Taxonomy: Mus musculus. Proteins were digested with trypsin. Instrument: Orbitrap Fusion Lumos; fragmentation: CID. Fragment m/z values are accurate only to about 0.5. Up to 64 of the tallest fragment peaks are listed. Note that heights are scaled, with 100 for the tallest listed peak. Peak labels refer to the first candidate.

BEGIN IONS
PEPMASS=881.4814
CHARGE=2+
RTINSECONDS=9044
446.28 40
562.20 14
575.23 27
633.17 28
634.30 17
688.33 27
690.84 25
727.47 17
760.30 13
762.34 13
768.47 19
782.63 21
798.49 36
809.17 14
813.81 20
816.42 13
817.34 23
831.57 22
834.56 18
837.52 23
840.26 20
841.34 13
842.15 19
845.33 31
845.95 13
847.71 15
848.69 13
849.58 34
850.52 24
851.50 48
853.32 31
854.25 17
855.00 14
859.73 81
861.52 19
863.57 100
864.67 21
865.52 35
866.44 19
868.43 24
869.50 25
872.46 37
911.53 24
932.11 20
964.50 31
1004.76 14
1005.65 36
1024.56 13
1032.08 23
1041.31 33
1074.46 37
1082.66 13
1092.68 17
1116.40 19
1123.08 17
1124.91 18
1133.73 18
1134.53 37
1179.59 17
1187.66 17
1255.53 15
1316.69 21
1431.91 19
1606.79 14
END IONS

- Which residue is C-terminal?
  Arginine, R.

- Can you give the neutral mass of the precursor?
  1760.948 Da, from (m/z − 1.00728) × 2.

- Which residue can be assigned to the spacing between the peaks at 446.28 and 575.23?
  The gap is 128.95, which matches glutamate (E), residue mass 129.04.

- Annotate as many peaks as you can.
  * 727.47 = y7
* 798.49 = y8 +A
* 911.53 = y9 +I
* 1074.46 = y10 +Y
* 1187.66 = y11 +I
* 1316.69 = y12 +E
* 446.28 = b2 +(tmt)-TD
* 575.23 = b3 +E
* 688.33 = b4 +I
* 851.50 = b5 +Y
* 964.50 = b6 +I
* 1092.68 = b8 +AG
* 1179.59 = b9 +S
* 872.46 = precursor-H2O++

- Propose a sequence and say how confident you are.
  * (tmt)-TDEIYIAGSPLTPR (99%)

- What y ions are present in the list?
  y7, y8, y9, y10, y11 and y12.

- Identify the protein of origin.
  Retinoblastoma-like protein 2 (Rbl2, Q64700), residues 628 to 641.

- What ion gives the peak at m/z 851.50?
  That peak, m/z 851.50, is b5: the first 5 residues (TDEIY), charge 1+.